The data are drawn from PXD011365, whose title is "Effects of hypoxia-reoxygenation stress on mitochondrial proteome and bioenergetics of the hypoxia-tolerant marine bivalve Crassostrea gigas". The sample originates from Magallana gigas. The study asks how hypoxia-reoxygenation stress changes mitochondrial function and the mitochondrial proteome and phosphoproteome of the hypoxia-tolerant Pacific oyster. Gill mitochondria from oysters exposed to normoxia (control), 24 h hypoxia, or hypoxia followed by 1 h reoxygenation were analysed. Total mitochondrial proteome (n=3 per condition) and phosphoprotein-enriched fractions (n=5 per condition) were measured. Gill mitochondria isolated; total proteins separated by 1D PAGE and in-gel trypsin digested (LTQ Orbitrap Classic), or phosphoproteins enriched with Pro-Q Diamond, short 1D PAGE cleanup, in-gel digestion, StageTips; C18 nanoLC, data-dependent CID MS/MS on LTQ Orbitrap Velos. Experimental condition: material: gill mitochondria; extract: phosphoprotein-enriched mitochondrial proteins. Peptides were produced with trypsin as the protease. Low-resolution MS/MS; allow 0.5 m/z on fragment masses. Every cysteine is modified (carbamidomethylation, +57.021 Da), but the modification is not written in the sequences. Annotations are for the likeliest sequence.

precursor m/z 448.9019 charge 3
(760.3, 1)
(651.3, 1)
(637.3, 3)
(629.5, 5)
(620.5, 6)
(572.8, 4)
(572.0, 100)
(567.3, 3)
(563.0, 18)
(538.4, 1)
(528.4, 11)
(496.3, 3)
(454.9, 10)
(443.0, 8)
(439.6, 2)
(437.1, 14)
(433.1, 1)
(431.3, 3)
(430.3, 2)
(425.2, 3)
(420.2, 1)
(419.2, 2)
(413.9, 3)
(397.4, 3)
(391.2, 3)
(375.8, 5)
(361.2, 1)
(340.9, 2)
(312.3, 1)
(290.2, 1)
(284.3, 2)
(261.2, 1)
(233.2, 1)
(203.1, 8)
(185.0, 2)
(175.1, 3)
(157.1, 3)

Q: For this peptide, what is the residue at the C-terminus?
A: R, that is, arginine.

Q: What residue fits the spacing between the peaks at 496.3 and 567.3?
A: That is a gap of 71.0, so it matches alanine (A) (residue mass 71.0).

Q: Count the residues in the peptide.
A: Residues: 12.

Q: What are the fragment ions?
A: 203.1 -> b2, 397.4 -> y7++, 419.2 -> b4-H2O, 425.2 -> y3, 437.1 -> b4, 443.0 -> parent-H2O+++, 454.9 -> y8++, 496.3 -> y4, 528.4 -> y9++, 563.0 -> y10-H2O++, 567.3 -> y5, 572.0 -> y10++, 620.5 -> y11-H2O++, 629.5 -> y11++

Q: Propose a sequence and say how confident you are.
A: SDSFDLLAAIHR
Assignment confidence: 99%

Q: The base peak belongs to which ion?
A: For m/z 572.0, the assignment is y10++: the last 10 residues (SFDLLAAIHR), charge 2+.